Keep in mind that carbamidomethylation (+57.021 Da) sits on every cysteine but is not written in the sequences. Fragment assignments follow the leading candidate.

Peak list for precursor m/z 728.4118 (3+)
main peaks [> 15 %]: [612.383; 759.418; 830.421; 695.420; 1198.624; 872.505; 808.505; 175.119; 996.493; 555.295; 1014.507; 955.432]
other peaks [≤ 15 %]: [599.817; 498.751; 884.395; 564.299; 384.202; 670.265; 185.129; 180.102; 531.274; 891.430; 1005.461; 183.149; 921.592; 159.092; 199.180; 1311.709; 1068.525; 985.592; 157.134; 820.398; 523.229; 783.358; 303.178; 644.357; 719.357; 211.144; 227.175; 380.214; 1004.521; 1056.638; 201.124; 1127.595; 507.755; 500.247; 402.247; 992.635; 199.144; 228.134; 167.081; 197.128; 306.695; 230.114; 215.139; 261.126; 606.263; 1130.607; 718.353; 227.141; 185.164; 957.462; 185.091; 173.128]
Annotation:
y1	175.119
y2	303.178
y3	402.247
y5	612.383
y5^2	306.695
y6	759.418
y6^2	380.214
y7	872.505
y8	985.592
y9	1056.638
b3	384.202
b4	531.274
b5	644.357
b7	830.421
b9	1014.507
b9^2	507.755
b10	1127.595
b10^2	564.299
b11	1198.624
b11^2	599.817
b12	1311.709
y6-64	695.420
y7-64	808.505
y8-64	921.592
b9-18	996.493
b9-18^2	498.751
b10-18^2	555.295
int LA-28	157.134
int PS-18	167.081
int SL-28	173.128
int PI-28	183.149
int PS	185.091
int LA	185.129
int LI-28	199.180
int SL	201.124
int PI	211.144
int LI	227.175
int VQ	228.134
int IM[Oxidation]	261.126
Suggested sequence: FVHFIDAPSLALIM[Oxidation]PIVQR, confident
Chemical formula: C103H163N25O25S | Theoretical neutral mass: 2182.1973 Da | Bond coverage: 13 of 18 | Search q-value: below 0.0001 | Protein: Stalled ribosome sensor GCN1 (GCN1, Q92616) | Protein positions: 1604-1622 | Stretches of unproven order: F1-H3, D6-A7, P8-S9, P15-I16

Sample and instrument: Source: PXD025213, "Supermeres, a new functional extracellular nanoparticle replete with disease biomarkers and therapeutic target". The origin of the sample is Homo sapiens. Cleaved with trypsin. Which instrument and fragmentation? Q Exactive Plus and HCD.